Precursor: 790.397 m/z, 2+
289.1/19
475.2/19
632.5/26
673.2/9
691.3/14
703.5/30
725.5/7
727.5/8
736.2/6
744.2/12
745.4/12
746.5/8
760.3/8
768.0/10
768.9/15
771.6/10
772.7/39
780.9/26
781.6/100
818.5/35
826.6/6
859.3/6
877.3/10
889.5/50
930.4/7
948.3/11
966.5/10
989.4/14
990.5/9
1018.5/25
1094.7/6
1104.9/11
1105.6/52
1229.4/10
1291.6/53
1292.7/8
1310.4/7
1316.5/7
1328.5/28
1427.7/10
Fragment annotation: 632.5 (y6); 703.5 (y7 +A); 818.5 (y8 +D); 889.5 (y9 +A); 1018.5 (y10 +E); 1105.6 (y11 +S); 1291.6 (y12 +W); 289.1 (b2 +C[Carbamidomethyl]Q); 475.2 (b3 +W); 691.3 (b5 +SE); 877.3 (b7 +AD); 948.3 (b8 +A); 1229.4 (b11 +PLA); 1328.5 (b12 +V); 1427.7 (b13 +V); 673.2 (b5-H2O); 744.2 (b6-H2O); 859.3 (b7-H2O); 930.4 (b8-H2O); 1310.4 (b12-H2O); 781.6 (precursor-H2O++); 1292.7 (y12 iso1)
Interpretation: C[Carbamidomethyl]QWSEADAPLAVVK[Label:13C(6)]
Confidence: high
Elemental formula: C63[13C]6H108N18O22S | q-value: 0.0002 | Neutral mass: 1578.779 Da | Order taken from the database: C1-Q2, P9-A11

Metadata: Species of origin: Mus musculus. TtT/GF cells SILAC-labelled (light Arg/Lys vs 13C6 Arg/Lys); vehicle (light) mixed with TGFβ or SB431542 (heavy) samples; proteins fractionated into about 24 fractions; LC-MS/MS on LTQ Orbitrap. The sample: strain: TtT/GF; material: cultured cells; silac mix: vehicle (light) and SB431542 TGFβ receptor I inhibitor (heavy); fraction: fraction 3. Digestion of the proteins employed trypsin. The mass spectrometer used for acquisition was LTQ Orbitrap. Fragment tolerance: 0.5 m/z.